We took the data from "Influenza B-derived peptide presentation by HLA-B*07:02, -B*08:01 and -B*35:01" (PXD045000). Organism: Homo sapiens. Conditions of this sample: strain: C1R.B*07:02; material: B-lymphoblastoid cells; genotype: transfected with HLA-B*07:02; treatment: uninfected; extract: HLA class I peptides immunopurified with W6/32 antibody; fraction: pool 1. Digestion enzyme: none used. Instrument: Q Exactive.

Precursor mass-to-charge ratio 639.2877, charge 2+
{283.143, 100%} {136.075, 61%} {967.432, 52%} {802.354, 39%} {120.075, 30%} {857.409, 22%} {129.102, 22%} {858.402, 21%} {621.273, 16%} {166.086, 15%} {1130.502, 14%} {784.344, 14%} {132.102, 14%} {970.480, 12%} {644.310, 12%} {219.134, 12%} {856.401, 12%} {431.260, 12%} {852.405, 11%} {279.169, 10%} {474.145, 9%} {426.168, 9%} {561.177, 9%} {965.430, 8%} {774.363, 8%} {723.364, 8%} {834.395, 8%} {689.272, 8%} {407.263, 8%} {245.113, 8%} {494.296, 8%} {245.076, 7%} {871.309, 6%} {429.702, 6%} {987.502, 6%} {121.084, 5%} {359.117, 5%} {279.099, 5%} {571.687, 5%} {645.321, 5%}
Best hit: FYDENDSKLF (prob. 99%)
Elemental formula: C59H80N12O20; Calculated monoisotopic mass: 1276.5612 Da; Precursor mass error: -0.3 ppm; Intensity explained: 53%; Backbone bonds with an ion: 8 of 9; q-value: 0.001; Protein's organism: Homo sapiens; Residues whose order the peaks leave open: N5-D6
Interpreted peaks:
immonium Y 136.08
y1 166.09
internal-DE 245.08
internal-YD 279.10
y2 279.17
a2 283.14
internal-DEN 359.12
y3 407.26
b3 426.17
internal-DEND 474.15
y4 494.30
y6 723.36
y7-H2O 834.40
y7 852.41
b7 871.31
y8 967.43
y9 1130.50